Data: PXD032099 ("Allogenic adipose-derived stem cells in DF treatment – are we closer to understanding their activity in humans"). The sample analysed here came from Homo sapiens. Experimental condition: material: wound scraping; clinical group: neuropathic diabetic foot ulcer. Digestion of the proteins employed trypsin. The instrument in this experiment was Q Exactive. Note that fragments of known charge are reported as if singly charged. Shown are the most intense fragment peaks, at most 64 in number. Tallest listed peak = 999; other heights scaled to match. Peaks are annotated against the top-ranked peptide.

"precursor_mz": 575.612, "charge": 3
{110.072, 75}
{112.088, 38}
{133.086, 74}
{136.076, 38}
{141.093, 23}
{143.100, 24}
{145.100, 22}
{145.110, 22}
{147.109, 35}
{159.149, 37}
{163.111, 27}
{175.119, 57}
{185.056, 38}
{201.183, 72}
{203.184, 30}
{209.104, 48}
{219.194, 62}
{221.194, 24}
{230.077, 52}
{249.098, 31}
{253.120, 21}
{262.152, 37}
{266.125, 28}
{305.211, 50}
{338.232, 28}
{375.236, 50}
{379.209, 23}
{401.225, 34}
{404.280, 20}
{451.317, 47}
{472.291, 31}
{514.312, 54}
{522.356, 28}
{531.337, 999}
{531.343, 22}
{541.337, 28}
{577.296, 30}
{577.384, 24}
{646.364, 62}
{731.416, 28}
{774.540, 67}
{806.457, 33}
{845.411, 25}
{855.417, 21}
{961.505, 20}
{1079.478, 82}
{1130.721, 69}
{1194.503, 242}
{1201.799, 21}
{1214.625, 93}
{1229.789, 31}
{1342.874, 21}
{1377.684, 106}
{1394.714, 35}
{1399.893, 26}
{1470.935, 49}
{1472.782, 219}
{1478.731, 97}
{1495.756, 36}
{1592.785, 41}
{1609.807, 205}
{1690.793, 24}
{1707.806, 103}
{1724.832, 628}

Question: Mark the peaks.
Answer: 175.119 [y1 +R]; 262.152 [y2 +S]; 531.337 [y4 +LR]; 646.364 [y5 +D]; 961.505 [y8 +VSE]; 1394.714 [y11 +YNR]; 1495.756 [y12 +T]; 1609.807 [y13 +N]; 230.077 [b2 +DN]; 1079.478 [b9]; 1194.503 [b10 +D]; 401.225 [y3-NH3]; 514.312 [y4-NH3]; 1214.625 [y10-NH3]; 1377.684 [y11-NH3]; 1478.731 [y12-NH3]; 1592.785 [y13-NH3]; 1724.832 [precursor]; 112.088 [immonium R-NH3]; 136.076 [immonium Y]

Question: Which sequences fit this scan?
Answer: DNTYNRVSEDLRSR, probability 99%

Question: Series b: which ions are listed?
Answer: b2, b9 and b10.

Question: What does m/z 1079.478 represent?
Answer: Peak at m/z 1079.478, assigned b9: the first 9 residues (DNTYNRVSE), charge 1+.

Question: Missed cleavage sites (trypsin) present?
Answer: Yes; the enzyme missed 2, after R6 and R12.